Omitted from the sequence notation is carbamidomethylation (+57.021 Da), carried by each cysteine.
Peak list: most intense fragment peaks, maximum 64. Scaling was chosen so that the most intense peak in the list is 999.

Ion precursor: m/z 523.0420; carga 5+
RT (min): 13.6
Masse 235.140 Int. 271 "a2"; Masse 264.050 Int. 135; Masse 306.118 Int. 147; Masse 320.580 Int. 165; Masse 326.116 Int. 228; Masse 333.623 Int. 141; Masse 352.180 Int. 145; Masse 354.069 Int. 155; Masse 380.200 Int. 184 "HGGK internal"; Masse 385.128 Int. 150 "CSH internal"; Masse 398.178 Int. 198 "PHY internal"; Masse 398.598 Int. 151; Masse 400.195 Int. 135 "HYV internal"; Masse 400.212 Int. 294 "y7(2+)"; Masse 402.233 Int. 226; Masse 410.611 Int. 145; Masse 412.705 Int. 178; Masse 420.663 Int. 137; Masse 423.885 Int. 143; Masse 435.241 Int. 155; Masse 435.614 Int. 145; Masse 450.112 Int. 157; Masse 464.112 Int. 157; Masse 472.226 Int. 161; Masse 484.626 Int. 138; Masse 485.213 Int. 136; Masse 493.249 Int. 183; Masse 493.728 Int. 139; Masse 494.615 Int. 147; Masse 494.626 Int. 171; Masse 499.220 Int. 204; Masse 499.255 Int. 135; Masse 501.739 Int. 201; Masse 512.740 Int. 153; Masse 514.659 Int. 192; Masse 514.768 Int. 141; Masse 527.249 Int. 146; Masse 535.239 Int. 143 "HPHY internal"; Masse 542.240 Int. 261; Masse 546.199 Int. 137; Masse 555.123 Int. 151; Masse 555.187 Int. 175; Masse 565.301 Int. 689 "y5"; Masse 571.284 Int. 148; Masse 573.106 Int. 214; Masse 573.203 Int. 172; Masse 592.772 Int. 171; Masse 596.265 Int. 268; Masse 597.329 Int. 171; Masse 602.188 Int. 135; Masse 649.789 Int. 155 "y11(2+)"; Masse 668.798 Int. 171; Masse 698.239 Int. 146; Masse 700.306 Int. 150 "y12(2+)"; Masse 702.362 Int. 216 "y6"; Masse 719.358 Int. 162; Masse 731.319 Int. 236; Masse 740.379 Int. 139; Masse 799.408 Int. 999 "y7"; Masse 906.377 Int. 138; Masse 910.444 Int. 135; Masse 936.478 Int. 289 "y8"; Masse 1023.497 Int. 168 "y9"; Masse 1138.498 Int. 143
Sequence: VYMGHGGKPWVTDCSHPHYVAGR
Match confidence: 90%
Chemical formula: C116H167N35O31S2
Calculated monoisotopic mass: 2610.2009 Da
Mass error: -10.4 ppm
Explained intensity: 33%
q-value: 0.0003
Measured neutral mass: 2610.174 Da

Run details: Experimental condition: organism: Macaca fascicularis; material: sperm. The protease used was trypsin. Instrument for these spectra: timsTOF Pro.